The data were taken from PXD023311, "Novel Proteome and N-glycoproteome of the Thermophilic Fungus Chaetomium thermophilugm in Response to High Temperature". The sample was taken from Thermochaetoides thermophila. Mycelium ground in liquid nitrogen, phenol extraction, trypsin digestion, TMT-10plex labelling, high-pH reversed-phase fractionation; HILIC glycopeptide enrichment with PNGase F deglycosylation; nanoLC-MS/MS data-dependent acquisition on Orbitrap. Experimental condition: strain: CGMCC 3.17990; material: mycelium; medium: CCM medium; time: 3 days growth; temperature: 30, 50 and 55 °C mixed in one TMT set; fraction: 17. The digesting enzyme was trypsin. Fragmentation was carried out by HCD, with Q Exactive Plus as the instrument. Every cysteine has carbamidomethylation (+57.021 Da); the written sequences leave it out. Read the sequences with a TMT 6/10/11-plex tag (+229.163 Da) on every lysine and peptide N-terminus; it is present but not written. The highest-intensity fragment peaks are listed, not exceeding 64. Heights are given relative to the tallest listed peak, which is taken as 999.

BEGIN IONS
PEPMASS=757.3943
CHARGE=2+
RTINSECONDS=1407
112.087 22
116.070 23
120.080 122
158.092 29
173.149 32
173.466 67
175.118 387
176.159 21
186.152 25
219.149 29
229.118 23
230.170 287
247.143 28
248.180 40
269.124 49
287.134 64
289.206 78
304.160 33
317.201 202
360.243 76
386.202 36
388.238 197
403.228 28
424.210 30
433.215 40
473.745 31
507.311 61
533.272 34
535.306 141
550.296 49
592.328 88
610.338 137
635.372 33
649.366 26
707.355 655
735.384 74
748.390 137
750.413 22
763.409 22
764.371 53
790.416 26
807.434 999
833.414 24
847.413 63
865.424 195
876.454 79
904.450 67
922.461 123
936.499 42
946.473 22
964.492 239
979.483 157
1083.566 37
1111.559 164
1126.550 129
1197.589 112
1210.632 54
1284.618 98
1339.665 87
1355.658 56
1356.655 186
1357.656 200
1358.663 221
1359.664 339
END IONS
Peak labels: 175.118: y1, 304.160: y2, 403.228: y3, 550.296: y4, 649.366: y5, 750.413: y6, 807.434: y7, 922.461: y8, 979.483: y9, 1126.550: y10, 1197.589: y11, 317.201: b1, 388.238: b2, 535.306: b3, 592.328: b4, 707.355: b5, 764.371: b6, 865.424: b7, 964.492: b8, 1111.559: b9, 1210.632: b10, 1339.665: b11, 158.092: y1-NH3, 287.134: y2-NH3, 386.202: y3-NH3, 533.272: y4-NH3, 904.450: y8-H2O, 847.413: b7-H2O, 946.473: b8-H2O, 289.206: a1, 360.243: a2, 507.311: a3, 936.499: a8, 1083.566: a9, 748.390: prec-H2O++, 219.149: int. VF-CO, 229.118: int. VE, 247.143: int. VF, 112.087: imm. R-NH3, 120.080: imm. F, 230.170: whole tag
Sequence: SAFGN[Deamidated]GTVFVER 99%
PTMs: deamidation on N5
Chemical formula: C65[13C]4H105N16[15N]O21
Theoretical neutral mass: 1512.7775 Da
Mass error: -2.3 ppm
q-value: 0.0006
Source protein: Pyruvate carboxylase (CTHT_0073000, G0SHQ5)
Residues: 229-240
Measured neutral mass: 1512.774 Da
Order taken from the database: none